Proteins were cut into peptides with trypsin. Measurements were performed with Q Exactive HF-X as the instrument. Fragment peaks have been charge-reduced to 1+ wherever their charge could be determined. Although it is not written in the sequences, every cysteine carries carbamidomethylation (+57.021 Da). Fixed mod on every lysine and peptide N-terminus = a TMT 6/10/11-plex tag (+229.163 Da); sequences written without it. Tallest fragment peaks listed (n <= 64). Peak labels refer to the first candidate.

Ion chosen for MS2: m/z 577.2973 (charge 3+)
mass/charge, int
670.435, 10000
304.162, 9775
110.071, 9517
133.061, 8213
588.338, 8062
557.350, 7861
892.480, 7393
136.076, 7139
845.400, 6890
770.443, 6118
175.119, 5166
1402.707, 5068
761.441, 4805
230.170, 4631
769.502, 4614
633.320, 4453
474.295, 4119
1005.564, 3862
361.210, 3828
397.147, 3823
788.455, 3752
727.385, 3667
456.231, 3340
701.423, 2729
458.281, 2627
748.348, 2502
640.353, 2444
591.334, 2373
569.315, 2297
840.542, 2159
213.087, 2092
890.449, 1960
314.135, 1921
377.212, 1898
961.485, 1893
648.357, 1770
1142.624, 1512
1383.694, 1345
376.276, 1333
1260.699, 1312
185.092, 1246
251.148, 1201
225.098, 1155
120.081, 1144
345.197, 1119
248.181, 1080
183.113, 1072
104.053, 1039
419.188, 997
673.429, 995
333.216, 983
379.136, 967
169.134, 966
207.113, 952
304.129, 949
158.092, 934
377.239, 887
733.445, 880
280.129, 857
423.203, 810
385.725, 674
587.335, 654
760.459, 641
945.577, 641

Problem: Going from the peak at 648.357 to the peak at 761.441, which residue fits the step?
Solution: The separation is 113.084, consistent with leucine or isoleucine (L/I) at residue mass 113.084.

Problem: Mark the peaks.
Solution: 104.05: imm. M, 110.07: imm. H, 120.08: imm. F, 133.06: y1, 230.17: whole tag, 377.24: b1, 397.15: int HSGD, 591.33: b3, 648.36: b4, 733.45: a5, 761.44: b5, 892.48: b6, 1005.56: b7, 1142.62: b8, 1383.69: b11-18

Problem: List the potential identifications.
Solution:
  FVDGLMIHSGDPVN (confidence 99%)

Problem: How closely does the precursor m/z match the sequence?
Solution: The theoretical value, m/z 577.2975, yields a relative error of -0.4 ppm.

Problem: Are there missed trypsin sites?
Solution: None.